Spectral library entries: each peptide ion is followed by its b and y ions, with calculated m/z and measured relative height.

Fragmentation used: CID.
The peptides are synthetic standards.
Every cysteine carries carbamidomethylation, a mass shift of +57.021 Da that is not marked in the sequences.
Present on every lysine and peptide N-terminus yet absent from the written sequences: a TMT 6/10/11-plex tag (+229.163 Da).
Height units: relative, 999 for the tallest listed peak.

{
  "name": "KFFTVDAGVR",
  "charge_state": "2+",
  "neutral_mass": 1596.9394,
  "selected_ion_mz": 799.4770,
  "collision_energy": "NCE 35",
  "masses": [331.209,402.246,517.273,541.344,587.428,598.858,616.341,634.376,662.887,712.421,717.389,734.497,864.457,881.565,982.613,1011.526,1081.681,1196.708,1267.745,1324.767,1423.835],
  "heights": [10,699,20,20,120,220,10,50,180,150,30,70,40,50,30,100,40,999,30,30,80],
  "assignment": ["y3","y4","y5","b5^2","b1","b6^2","y6","b7^2","b8^2","b9^2","y7","b2","y8","b3","b4","y9","b5","b6","b7","b8","b9"]
}

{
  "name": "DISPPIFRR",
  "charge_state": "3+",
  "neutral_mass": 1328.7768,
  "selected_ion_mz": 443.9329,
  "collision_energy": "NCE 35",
  "masses": [175.119,239.648,331.220,344.716,345.197,393.243,436.759,458.281,478.288,493.301,545.313,578.340,591.373,642.366,688.425,785.478,852.503,999.571],
  "heights": [310,30,40,80,539,340,90,120,170,999,549,330,70,20,130,10,30,10],
  "assignment": ["y1","y3^2","y2","y5^2","b1","y6^2","y7^2","b2","y3","y8^2","b3","b8^2","y4","b4","y5","y6","b6","b7"]
}

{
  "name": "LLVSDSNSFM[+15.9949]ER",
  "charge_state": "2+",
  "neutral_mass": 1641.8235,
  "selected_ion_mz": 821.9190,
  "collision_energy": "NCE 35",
  "masses": [343.254,456.338,555.407,642.439,757.466,886.372,958.541,1045.573,1088.431,1187.500,1192.641,1300.584],
  "heights": [307,384,384,77,999,615,77,77,307,154,77,230],
  "assignment": ["b1","b2","b3","b4","b5","y7","b7","b8","y9","y10","b9","y11"]
}

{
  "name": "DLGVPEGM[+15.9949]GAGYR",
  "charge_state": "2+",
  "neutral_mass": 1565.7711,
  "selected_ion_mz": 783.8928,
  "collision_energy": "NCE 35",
  "masses": [345.197,395.204,458.281,515.303,523.262,614.371,711.424,727.319,840.466,897.488,953.415,1044.523,1052.483,1101.545,1109.504,1172.582,1222.589,1229.603,1392.667],
  "heights": [250,20,130,340,40,999,10,320,300,30,609,30,50,10,160,30,170,20,30],
  "assignment": ["b1","y3","b2","b3","y5","b4","b5","y7","b6","b7","y9","b8","y10","b9","y11","b10","y12","b11","b12"]
}

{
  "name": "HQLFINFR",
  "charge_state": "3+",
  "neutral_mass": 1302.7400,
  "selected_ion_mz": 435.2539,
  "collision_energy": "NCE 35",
  "masses": [175.119,184.118,248.147,275.161,304.690,322.187,348.695,367.229,378.224,405.237,469.266,491.787,495.288,549.314,565.321,608.372,696.383,755.440,809.467],
  "heights": [40,30,759,30,999,50,120,480,460,50,70,60,420,759,10,240,969,70,90],
  "assignment": ["y1","b1^2","b2^2","y4^2","b3^2","y2","y5^2","b1","b4^2","y6^2","y7^2","b6^2","b2","y4","b7^2","b3","y5","b4","y6"]
}

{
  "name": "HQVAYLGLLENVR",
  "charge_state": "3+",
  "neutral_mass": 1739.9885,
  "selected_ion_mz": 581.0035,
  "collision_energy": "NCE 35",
  "masses": [175.119,248.147,274.187,297.682,315.682,333.200,367.229,372.224,388.230,400.735,414.732,471.274,495.288,499.785,517.273,556.327,594.356,612.869,630.357,665.393,677.390,734.411,743.441,783.946,800.462,828.457,913.547,941.541,998.562,1076.610,1147.647],
  "heights": [20,40,40,70,20,210,20,30,170,60,729,460,20,500,549,999,20,679,370,70,310,110,130,120,519,70,60,30,20,30,10],
  "assignment": ["y1","b2^2","y2","b3^2","y5^2","b4^2","b1","y6^2","y3","y7^2","b5^2","b6^2","b2","b7^2","y4","b8^2","b3","b9^2","y5","b4","b10^2","b11^2","y6","b12^2","y7","b5","y8","b6","b7","y9","y10"]
}

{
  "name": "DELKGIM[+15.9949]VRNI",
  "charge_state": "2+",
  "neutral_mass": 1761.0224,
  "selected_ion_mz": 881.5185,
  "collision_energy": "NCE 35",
  "masses": [345.197,402.246,474.240,501.314,557.847,587.324,588.360,631.365,644.902,648.350,680.899,709.424,758.950,761.434,815.971,818.455,944.582,1001.603,1114.687,1175.713,1261.723,1288.797,1360.791,1417.840],
  "heights": [182,26,117,78,39,52,39,26,169,78,26,999,182,39,195,182,169,65,130,39,39,52,13,91],
  "assignment": ["b1","y3","b2","y4","b6^2","b3","y8^2","b7^2","y9^2","y5","b8^2","y10^2","b9^2","y6","b10^2","y7","b4","b5","b6","y8","b7","y9","b8","y10"]
}

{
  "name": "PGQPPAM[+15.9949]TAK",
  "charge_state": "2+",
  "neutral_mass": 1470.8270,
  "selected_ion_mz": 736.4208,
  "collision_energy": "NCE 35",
  "masses": [376.276,383.720,384.244,447.313,480.773,512.303,548.361,609.356,695.396,766.433,777.446,863.486,924.481,960.539,1025.529,1088.597,1096.566,1145.619],
  "heights": [100,20,110,80,90,999,60,50,220,10,30,50,20,639,20,10,40,10],
  "assignment": ["y1","y5^2","b2","y2","y7^2","b3","y3","b4","y4","y5","b6","y6","b7","y7","b8","y8","b9","y9"]
}

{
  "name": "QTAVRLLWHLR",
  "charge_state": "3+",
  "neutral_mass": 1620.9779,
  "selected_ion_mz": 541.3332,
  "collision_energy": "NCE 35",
  "masses": [175.119,213.135,288.203,306.174,358.229,362.716,393.245,419.258,425.262,449.787,459.276,497.309,506.329,530.314,582.362,599.369,611.341,629.382,632.885,667.898,724.425,837.509,1197.731],
  "heights": [150,10,40,10,30,20,270,40,180,50,70,70,340,150,30,130,160,100,190,999,829,160,20],
  "assignment": ["y1","y3^2","y2","y4^2","b1","y5^2","b5^2","y6^2","y3","b6^2","b2","y7^2","b7^2","b3","y9^2","b8^2","y4","b4","y10^2","b9^2","y5","y6","b8"]
}